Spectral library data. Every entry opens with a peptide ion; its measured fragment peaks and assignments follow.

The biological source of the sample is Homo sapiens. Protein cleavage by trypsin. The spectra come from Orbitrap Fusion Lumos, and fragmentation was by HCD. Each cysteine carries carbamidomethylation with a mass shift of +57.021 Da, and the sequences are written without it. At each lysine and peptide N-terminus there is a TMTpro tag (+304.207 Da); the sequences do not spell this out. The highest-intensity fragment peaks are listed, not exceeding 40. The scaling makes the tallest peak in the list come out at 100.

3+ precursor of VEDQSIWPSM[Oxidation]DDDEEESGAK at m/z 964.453
<peaks>
159.092 ... 44 <imm(W)>
178.403 ... 21
178.409 ... 100
230.170 ... 5
404.283 ... 17 <b1>
423.220 ... 14
447.154 ... 6 <internal-PSM[Oxidation]D>
451.320 ... 39 <y1>
522.357 ... 17 <y2>
533.326 ... 13 <b2>
562.181 ... 10 <internal-PSM[Oxidation]DD>
579.379 ... 41 <y3>
581.807 ... 13
648.353 ... 26 <b3>
666.411 ... 51 <y4>
677.208 ... 11 <internal-PSM[Oxidation]DDD>
776.411 ... 25 <b4>
795.453 ... 28 <y5>
833.374 ... 19 <y13-CH4SO^2>
835.449 ... 9 <a5>
845.432 ... 38 <b5-H2O>
863.443 ... 80 <b5>
865.372 ... 25 <y13^2>
924.495 ... 17 <y6>
926.412 ... 6 <y14-CH4SO^2>
935.293 ... 7
948.532 ... 25 <a6>
958.411 ... 9 <y14^2>
958.515 ... 42 <b6-H2O>
975.527 ... 6
976.526 ... 99 <b6>
1053.537 ... 13 <y7>
1118.614 ... 10
1134.609 ... 22 <a7>
1162.604 ... 45 <b7>
1168.565 ... 10 <y8>
1283.591 ... 9 <y9>
1398.618 ... 8 <y10>
1665.740 ... 10 <y13-CH4SO>
1729.738 ... 6 <y13>
</peaks>
P(correct): 99%

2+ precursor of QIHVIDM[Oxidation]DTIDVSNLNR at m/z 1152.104
<peaks>
175.118 ... 6 <y1>
178.404 ... 53
178.411 ... 36
433.273 ... 37 <b1>
516.286 ... 4 <y4>
518.361 ... 6 <a2>
546.356 ... 24 <b2>
603.319 ... 6 <y5>
655.420 ... 9 <a3>
683.415 ... 22 <b3>
702.388 ... 33 <y6>
754.491 ... 6 <a4>
782.484 ... 17 <b4>
801.913 ... 4
817.415 ... 5 <y7>
895.566 ... 8 <b5>
929.582 ... 4
930.499 ... 4 <y8>
982.602 ... 4 <a6>
1010.593 ... 12 <b6>
1031.545 ... 15 <y9>
1111.596 ... 8
1120.506 ... 4
1120.603 ... 100
1144.093 ... 4
1145.092 ... 6
1208.657 ... 4 <b8-CH4SO>
1229.612 ... 13 <y11-CH4SO>
1230.613 ... 19 <y11-CH4SO 13C>
1294.612 ... 5
1344.645 ... 4 <y12-CH4SO>
1345.638 ... 9
1457.718 ... 8 <y13-CH4SO>
1458.724 ... 15
1522.717 ... 4
1538.822 ... 5
1557.791 ... 7
1694.846 ... 11
1807.935 ... 5
1822.024 ... 6
</peaks>
P(correct): 99%

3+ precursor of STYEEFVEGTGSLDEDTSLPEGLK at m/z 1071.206
<peaks>
120.081 ... 14 <imm(F)>
178.405 ... 96
178.412 ... 15
199.107 ... 6 <internal-PE-CO>
227.102 ... 4 <internal-PE>
245.077 ... 4 <internal-DE>
284.124 ... 5 <internal-PEG>
305.214 ... 4 <tag ion>
392.247 ... 4 <b1>
424.264 ... 15 <y5^2>
451.320 ... 32 <y1>
493.295 ... 5 <b2>
531.259 ... 7
531.761 ... 7
564.405 ... 6 <y2>
581.296 ... 7
621.426 ... 29 <y3>
631.411 ... 4
656.357 ... 9 <b3>
750.469 ... 6 <y4>
785.401 ... 13 <b4>
847.521 ... 100 <y5>
886.448 ... 4 <a5>
914.443 ... 37 <b5>
960.606 ... 8 <y6>
1034.520 ... 6
1040.110 ... 5
1047.638 ... 4 <y7>
1048.640 ... 4 <y7 13C>
1061.512 ... 28 <b6>
1062.514 ... 35 <b6 13C>
1160.579 ... 24 <b7>
1161.583 ... 31 <b7 13C>
1289.623 ... 15 <b8>
1290.627 ... 22 <b8 13C>
1346.644 ... 4 <b9>
1347.651 ... 6 <b9 13C>
1448.694 ... 6
1821.557 ... 5
1889.920 ... 4
</peaks>
P(correct): 99%

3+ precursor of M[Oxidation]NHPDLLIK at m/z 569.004
<peaks>
110.071 ... 23 <imm(H)>
178.408 ... 60
185.092 ... 9 <internal-PD-CO>
213.087 ... 35 <internal-PD>
230.170 ... 11
297.670 ... 9
306.183 ... 15
320.181 ... 9
326.171 ... 45 <internal-PDL>
329.669 ... 13
338.182 ... 45
352.180 ... 15 <b3^2>
411.260 ... 8
417.707 ... 8
426.220 ... 61
439.255 ... 16 <internal-PDLL>
451.320 ... 100 <y1>
452.250 ... 8 <b1>
458.219 ... 63 <b5^2>
468.765 ... 15
482.762 ... 29
500.764 ... 22
502.295 ... 26 <b2-CH4SO>
514.761 ... 34 <b6^2>
539.304 ... 16
547.671 ... 17 <precursor-CH4SO^3>
564.404 ... 99 <y2>
566.293 ... 20 <b2>
571.303 ... 15 <b7^2>
611.358 ... 27
639.353 ... 40 <b3-CH4SO>
675.357 ... 15 <a3>
677.488 ... 46 <y3>
703.352 ... 31 <b3>
740.934 ... 11
743.442 ... 8
743.943 ... 8
790.572 ... 24 <y4>
905.599 ... 15 <y5>
1002.651 ... 34 <y6>
</peaks>
P(correct): 99%

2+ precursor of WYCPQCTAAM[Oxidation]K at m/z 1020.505
<peaks>
178.408 ... 100
230.170 ... 5
233.180 ... 4
305.214 ... 10 <tag ion>
388.289 ... 2
451.320 ... 11 <y1>
463.300 ... 10 <a1>
491.294 ... 21 <b1>
534.358 ... 7 <y2-CH4SO>
598.358 ... 4 <y2>
605.395 ... 7 <y3-CH4SO>
626.364 ... 4 <a2>
654.358 ... 14 <b2>
669.394 ... 5 <y3>
676.432 ... 5 <y4-CH4SO>
723.380 ... 4
740.431 ... 4 <y4>
777.480 ... 4 <y5-CH4SO>
786.395 ... 9 <a3>
814.389 ... 23 <b3>
937.512 ... 3 <y6-CH4SO>
966.978 ... 4
988.505 ... 40 <precursor-CH4SO^2>
1001.506 ... 3 <y6>
1039.500 ... 5 <b5>
1162.623 ... 22 <y8-CH4SO>
1171.535 ... 2 <a6>
1199.533 ... 3 <b6>
1226.623 ... 9 <y8>
1300.579 ... 3 <b7>
1322.655 ... 7 <y9-CH4SO>
1371.619 ... 5 <b8>
1442.656 ... 4 <b9>
1485.717 ... 5 <y10-CH4SO>
1525.691 ... 2 <b10-CH4SO>
1814.868 ... 4
1815.865 ... 6
1819.878 ... 3
1820.885 ... 5
1821.308 ... 4
</peaks>
P(correct): 99%